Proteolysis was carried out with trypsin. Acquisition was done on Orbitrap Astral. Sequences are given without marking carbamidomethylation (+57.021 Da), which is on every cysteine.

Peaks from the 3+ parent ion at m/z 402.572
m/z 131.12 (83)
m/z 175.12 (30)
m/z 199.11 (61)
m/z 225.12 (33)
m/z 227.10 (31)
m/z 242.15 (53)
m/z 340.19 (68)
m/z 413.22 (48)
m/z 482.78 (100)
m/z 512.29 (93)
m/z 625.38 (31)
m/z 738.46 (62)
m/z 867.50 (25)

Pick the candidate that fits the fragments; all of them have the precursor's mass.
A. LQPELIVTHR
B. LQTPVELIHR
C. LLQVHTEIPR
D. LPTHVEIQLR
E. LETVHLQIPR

A: LQPELIVTHR.

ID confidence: secure
Assigned peaks: y1 175.12 | int(PE-CO) 199.11 | b2-NH3 225.12 | int(PE) 227.10 | b2 242.15 | int(PEL) 340.19 | y3 413.22 | y8^2+ 482.78 | y4 512.29 | y5 625.38 | y6 738.46 | y7 867.50